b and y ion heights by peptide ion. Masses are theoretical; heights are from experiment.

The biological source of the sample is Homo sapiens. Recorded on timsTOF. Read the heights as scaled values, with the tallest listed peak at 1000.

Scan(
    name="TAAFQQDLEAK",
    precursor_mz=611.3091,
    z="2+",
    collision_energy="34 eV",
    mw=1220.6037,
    mzs=[391.198, 460.277, 519.256, 575.304, 647.315, 703.362, 831.421, 978.489, 1049.526],
    intensities=[489, 669, 571, 639, 398, 1000, 519, 444, 173],
    label=["b4+", "y4+", "b5+", "y5+", "b6+", "y6+", "y7+", "y8+", "y9+"]
)

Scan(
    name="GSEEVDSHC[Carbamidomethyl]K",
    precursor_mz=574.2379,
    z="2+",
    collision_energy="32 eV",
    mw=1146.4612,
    mzs=[274.103, 307.143, 403.146, 444.202, 502.214, 531.234, 617.241, 646.261, 745.330, 874.372, 1001.363, 1003.415],
    intensities=[393, 442, 236, 508, 256, 517, 384, 1000, 240, 360, 99, 178],
    label=["b3+", "y2+", "b4+", "y3+", "b5+", "y4+", "b6+", "y5+", "y6+", "y7+", "b9+", "y8+"]
)

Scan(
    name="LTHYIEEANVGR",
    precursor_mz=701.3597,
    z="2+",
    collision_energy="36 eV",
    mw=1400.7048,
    mzs=[352.198, 515.261, 516.289, 628.345, 645.331, 774.374, 887.458, 1050.521],
    intensities=[785, 509, 1000, 371, 379, 302, 931, 828],
    label=["b3+", "b4+", "y5+", "b5+", "y6+", "y7+", "y8+", "y9+"]
)

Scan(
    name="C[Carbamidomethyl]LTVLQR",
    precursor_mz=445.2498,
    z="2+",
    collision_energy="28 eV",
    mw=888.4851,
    mzs=[303.178, 375.170, 416.262, 515.330, 616.378, 729.462],
    intensities=[785, 273, 244, 249, 1000, 622],
    label=["y2+", "b3+", "y3+", "y4+", "y5+", "y6+"]
)